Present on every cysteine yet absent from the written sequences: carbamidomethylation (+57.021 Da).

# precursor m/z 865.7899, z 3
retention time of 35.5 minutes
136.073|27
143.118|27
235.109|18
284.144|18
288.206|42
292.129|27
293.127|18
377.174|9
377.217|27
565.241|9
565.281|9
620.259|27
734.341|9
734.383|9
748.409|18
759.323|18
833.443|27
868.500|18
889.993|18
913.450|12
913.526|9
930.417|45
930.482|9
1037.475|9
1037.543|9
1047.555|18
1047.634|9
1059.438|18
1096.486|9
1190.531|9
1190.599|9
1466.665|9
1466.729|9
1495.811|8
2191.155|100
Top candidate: YAGLPWELGLAESHQTLVLNDLR (confidence 0.90)
Modifications: none; Elemental formula: C118H183N31O35; Mass error: -0.5 ppm; Matched intensity: 47%; Bond coverage: 8 of 22; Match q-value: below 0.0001; Neutral mass: 2594.348 Da; Stretches of unproven order: Y1-A2, W6-E7, G9-L10, A11-D21, L22-R23
Assignments:
y2 288.206
y13 1495.811
y13(2+) 748.409
y15(2+) 833.443
y16(2+) 889.993
y18(2+) 1047.555
y19 2191.155
b2 235.109
b3 292.129
b8 930.482
imm Y 136.073

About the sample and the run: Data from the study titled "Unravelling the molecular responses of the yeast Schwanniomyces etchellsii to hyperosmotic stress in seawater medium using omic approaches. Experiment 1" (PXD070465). Sample details: organism: Schwanniomyces etchellsii; strain: CECT 11406; material: yeast cells. The protease here was trypsin. Instrument = TripleTOF 6600+.